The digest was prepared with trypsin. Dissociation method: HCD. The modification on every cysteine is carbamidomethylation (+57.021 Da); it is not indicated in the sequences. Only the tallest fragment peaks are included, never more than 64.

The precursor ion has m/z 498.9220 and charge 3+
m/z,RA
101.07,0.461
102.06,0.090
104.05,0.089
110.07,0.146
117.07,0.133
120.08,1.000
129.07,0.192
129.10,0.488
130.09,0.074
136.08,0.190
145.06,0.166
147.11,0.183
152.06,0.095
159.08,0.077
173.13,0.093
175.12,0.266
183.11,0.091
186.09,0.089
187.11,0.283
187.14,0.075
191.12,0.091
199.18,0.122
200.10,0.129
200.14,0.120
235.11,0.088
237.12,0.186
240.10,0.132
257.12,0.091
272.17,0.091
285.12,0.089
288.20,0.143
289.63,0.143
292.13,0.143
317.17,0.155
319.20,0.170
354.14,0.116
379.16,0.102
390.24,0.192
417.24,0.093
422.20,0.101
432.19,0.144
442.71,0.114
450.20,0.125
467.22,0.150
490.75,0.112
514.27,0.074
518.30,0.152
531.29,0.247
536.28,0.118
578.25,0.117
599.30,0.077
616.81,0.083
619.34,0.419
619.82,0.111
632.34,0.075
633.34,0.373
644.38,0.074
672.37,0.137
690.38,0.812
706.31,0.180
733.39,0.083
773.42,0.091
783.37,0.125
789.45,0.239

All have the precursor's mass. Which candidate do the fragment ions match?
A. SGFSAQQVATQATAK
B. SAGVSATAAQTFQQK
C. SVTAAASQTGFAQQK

Answer: A
The matched b and y ions number 13 for A, 2 for B and 2 for C.

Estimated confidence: 99%
Ions assigned:
101.07 imm Q
117.07 a2
120.08 imm F
129.10 y1-H2O
130.09 y1-NH3
145.06 b2
147.11 y1
159.08 internal SA
187.11 y4-NH3++
200.10 internal AQ
200.14 y2-H2O
235.11 internal FS
257.12 internal QQ
292.13 b3
319.20 y3
379.16 b4
390.24 y4
422.20 a5
432.19 b5-H2O
450.20 b5
518.30 y5
578.25 b6
619.34 y6
672.37 y7-H2O
690.38 y7
706.31 b7
789.45 y8